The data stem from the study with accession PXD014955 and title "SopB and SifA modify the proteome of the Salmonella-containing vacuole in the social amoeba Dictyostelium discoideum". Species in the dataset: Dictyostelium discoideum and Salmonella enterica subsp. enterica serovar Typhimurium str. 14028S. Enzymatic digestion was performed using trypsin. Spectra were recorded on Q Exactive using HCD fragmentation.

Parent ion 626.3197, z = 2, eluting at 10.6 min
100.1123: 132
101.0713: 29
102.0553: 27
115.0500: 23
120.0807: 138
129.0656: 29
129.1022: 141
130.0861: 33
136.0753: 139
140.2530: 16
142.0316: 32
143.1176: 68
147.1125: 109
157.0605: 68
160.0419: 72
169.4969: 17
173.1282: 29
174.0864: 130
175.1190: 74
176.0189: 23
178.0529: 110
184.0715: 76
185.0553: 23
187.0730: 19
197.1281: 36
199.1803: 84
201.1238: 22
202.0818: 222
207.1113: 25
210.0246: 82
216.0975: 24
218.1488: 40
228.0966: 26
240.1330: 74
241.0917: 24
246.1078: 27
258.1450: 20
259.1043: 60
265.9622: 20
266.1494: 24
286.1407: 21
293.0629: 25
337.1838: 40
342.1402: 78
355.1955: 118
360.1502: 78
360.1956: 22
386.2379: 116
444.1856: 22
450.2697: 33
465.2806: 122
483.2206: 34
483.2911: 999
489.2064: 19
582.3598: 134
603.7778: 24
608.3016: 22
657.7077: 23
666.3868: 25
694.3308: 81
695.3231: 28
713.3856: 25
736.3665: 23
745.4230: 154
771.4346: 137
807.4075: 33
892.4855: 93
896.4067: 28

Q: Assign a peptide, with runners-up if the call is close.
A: NSGTFYVPPAAK
Confidence in the match: 99%
Alternative assignments: nothing close

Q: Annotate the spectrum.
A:
y5	483.2911
b2	202.0818
y7	745.4230
y1-H2O	129.1022
immonium Y	136.0753
immonium F	120.0807
y6	582.3598
a2	174.0864
y4	386.2379
y1	147.1125
y8	892.4855
b4-H2O	342.1402
b4	360.1502
b2-H2O	184.0715
PAA internal	240.1330
b3	259.1043
PPAA internal	337.1838
y2	218.1488
VP internal	197.1281
y1-NH3	130.0861
SGT internal	246.1078
SGT-H2O internal	228.0966
b3-H2O	241.0917
PPA internal	266.1494
b2-NH3	185.0553
y2-NH3	201.1238
b5-H2O	489.2064

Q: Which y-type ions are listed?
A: y1, y2, y4, y5, y6, y7 and y8.

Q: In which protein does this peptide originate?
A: Large ribosomal subunit protein uL30 (rpl7, P11874, Dictyostelium discoideum), residues 75 to 86.